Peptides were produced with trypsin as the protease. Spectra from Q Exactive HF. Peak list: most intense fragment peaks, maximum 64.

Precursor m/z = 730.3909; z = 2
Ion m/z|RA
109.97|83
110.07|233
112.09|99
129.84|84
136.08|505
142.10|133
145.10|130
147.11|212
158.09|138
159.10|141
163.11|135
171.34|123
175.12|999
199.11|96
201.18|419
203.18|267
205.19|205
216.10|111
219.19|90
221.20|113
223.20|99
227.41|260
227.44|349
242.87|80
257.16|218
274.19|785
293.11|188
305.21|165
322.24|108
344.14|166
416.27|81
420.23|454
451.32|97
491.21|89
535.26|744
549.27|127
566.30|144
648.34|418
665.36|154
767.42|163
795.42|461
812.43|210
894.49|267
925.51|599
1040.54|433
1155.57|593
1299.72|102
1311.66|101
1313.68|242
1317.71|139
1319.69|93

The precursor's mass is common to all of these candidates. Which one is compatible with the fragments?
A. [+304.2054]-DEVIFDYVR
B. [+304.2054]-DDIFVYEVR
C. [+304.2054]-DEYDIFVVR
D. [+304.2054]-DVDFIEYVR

Answer: B
Matching b and y ions: 6 for A, 12 for B, 4 for C and 6 for D.

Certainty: 99%
Peak identities: [(112.09, "immonium R-NH3"), (136.08, "immonium Y"), (158.09, "y1-NH3"), (175.12, "y1"), (257.16, "y2-NH3"), (274.19, "y2"), (293.11, "int. YE"), (420.23, "b1"), (535.26, "b2"), (549.27, "y4-NH3"), (566.30, "y4"), (648.34, "b3"), (665.36, "y5"), (767.42, "a4"), (795.42, "b4"), (812.43, "y6"), (894.49, "b5"), (925.51, "y7"), (1040.54, "y8")]